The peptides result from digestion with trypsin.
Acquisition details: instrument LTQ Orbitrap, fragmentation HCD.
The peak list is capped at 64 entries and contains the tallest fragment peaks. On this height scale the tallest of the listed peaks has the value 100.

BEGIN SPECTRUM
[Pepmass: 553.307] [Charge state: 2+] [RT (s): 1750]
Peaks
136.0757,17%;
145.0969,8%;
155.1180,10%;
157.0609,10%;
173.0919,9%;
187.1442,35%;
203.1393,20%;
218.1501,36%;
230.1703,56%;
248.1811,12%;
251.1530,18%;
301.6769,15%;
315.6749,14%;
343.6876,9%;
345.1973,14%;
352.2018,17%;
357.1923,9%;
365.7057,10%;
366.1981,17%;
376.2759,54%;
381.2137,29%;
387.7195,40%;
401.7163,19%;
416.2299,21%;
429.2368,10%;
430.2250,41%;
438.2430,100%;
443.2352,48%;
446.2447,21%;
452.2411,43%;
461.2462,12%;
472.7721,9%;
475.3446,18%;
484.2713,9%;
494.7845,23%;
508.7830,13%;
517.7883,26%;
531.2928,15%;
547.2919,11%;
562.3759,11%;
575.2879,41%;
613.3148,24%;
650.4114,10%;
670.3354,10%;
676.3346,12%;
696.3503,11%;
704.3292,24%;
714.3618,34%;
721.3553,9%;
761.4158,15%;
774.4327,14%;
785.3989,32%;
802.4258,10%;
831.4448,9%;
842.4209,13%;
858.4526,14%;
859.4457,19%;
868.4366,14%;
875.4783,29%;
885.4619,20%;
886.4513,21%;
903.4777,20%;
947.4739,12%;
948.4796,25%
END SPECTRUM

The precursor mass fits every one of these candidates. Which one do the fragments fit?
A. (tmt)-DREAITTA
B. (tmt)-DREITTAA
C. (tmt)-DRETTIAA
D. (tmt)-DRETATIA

D
The b and y ion matches total 4 for A, 4 for B, 5 for C and 10 for D.

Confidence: 90%
Peak labels:
m/z 203.1393: y2
m/z 230.1703: whole tag
m/z 345.1973: b1
m/z 357.1923: b4-H2O++
m/z 366.1981: b4++
m/z 381.2137: y7++
m/z 401.7163: b5++
m/z 443.2352: b6-H2O++
m/z 452.2411: b6++
m/z 484.2713: b2-NH3
m/z 508.7830: b7++
m/z 613.3148: b3-NH3
m/z 714.3618: b4-NH3
m/z 761.4158: y7
m/z 774.4327: a5
m/z 785.3989: b5-NH3
m/z 802.4258: b5
m/z 875.4783: a6
m/z 885.4619: b6-H2O
m/z 886.4513: b6-NH3
m/z 903.4777: b6